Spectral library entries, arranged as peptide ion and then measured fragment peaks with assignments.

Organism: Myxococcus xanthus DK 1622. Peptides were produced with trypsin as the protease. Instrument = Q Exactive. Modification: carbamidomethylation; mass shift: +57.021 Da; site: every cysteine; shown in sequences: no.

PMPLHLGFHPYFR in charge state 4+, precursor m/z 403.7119
  120.0809=41 [Imm-F]
  129.1024=11
  136.0761=4 [Imm-Y]
  138.0660=3
  147.1131=3
  153.1022=98
  153.1140=5
  158.0924=8 [y1-NH3+]
  159.0918=13
  159.1129=16
  175.0868=4
  175.1190=29 [y1+]
  181.0964=4
  183.1488=32 [internal PL-CO]
  185.1647=4
  187.0851=3
  201.0874=6
  201.1054=59 [a2+]
  201.1235=4
  211.1451=6 [internal PL]
  223.1550=17 [internal LH-CO]
  229.1010=29 [b2+]
  233.1284=14 [internal PY-CO]
  233.1645=4
  251.1494=29 [internal LH]
  261.1240=4 [internal PY]
  279.1450=3
  282.6569=5
  288.6506=5 [b5++]
  291.6542=57 [y4++]
  305.1598=4 [y2-NH3+]
  306.1603=4
  322.1864=26 [y2+]
  324.1456=4
  342.1544=9 [internal GFH]
  348.2033=12 [internal PLH]
  360.1856=14 [y5++]
  387.7242=6
  391.8720=5 [y9+++]
  422.7154=3
  427.2437=6
  439.2338=4 [b4+]
  455.2387=10 [internal HLGF]
  461.9138=3 [y11+++]
  462.2439=4 [y11+++ iso1]
  472.2873=4
  485.2515=53 [y3+]
  518.3123=4 [internal PLHLG]
  518.7748=10 [y8++]
  564.3080=5
  565.2849=3 [y4-NH3+]
  576.2936=4 [b5+]
  582.3034=100 [y4+]
  587.3030=24 [y9++]
  594.3003=6
  637.3801=5
  665.3759=14 [internal PLHLGF]
  708.3821=4
  719.3687=4 [y5+]
  747.4009=4
  774.4381=4
  893.4680=5 [b8+]
  923.4511=18 [y7+]
  1036.5287=18 [y8+]
Confidence: 99%